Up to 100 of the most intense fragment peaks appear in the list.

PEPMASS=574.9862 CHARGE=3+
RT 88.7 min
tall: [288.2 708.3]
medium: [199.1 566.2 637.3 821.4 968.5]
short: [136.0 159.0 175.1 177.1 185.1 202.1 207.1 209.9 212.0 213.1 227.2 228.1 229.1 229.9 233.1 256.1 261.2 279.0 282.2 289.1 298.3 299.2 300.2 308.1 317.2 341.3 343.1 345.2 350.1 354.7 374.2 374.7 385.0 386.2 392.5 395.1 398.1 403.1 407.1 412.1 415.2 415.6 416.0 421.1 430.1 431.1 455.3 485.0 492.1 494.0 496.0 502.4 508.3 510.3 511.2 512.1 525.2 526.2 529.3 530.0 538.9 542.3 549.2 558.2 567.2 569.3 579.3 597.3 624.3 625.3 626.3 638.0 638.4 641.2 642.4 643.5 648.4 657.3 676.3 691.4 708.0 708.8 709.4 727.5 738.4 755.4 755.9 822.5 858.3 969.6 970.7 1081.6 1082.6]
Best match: LINDSVLFLAAYDLR
Probability: 98%
Modifications: none
Elemental formula: C80H127N19O23
Calculated monoisotopic mass: 1721.9352 Da
Matched intensity: 51%
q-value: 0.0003
Precursor neutral mass: 1721.937 Da
Order taken from the database: D4-V6
Ion assignments:
- immonium Y, 136.0
- y1, 175.1
- a2, 199.1
- b2, 227.2
- y2, 288.2
- b3, 341.3
- y3-NH3, 386.2
- y3, 403.1
- b9²⁺, 508.3
- y4, 566.2
- y4 iso1, 567.2
- b6-H2O, 624.3
- y5, 637.3
- b6, 642.4
- b6 iso1, 643.5
- y6, 708.3
- b7, 755.4
- y7, 821.4
- y7 iso1, 822.5
- y8, 968.5
- y8 iso1, 969.6
- y9, 1081.6
- y9 iso1, 1082.6

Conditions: Digest: trypsin. The technique used to fragment the peptides was HCD. MS2 resolution: low (0.5 m/z tolerance).